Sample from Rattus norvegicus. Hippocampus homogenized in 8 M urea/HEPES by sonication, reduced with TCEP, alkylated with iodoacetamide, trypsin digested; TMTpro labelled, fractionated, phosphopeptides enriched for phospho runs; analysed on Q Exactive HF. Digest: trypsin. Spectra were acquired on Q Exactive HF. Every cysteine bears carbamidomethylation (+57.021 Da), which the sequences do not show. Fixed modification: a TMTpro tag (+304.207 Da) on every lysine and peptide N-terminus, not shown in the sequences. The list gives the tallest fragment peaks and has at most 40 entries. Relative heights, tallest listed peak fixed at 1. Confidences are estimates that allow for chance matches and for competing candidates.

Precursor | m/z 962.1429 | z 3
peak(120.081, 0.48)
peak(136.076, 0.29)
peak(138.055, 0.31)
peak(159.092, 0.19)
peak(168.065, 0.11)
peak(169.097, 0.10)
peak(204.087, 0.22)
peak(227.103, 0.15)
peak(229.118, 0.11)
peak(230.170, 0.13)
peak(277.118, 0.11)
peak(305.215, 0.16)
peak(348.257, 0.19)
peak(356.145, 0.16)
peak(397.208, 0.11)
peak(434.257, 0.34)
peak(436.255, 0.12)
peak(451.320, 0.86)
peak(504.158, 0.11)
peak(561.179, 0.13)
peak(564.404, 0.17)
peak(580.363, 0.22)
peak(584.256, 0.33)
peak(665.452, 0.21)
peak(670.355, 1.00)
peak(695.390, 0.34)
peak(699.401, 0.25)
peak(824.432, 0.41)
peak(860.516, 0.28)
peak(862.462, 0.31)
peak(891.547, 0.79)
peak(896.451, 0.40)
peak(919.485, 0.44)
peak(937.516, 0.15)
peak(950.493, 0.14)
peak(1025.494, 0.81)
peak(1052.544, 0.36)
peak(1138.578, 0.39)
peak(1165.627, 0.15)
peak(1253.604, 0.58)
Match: MSFPEELDMSTFIDIEDEK
Chance of being right: 0.99
Mods: only the fixed ones | Elemental formula: C115[13C]14H200N22[15N]4O43S2 | Mass error: +0.5 ppm | Intensity explained: 59% | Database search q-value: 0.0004
Fragment assignments: {"451.320": "y1", "580.363": "y2", "695.390": "y3", "824.432": "y4", "937.516": "y5", "1052.544": "y6", "1165.627": "y7", "436.255": "b1", "670.355": "b3", "896.451": "b5", "1025.494": "b6", "1138.578": "b7", "1253.604": "b8", "227.103": "int. PE", "229.118": "int. LD", "356.145": "int. PEE", "584.256": "int. PEELD", "120.081": "imm(F)", "305.215": "intact tag"}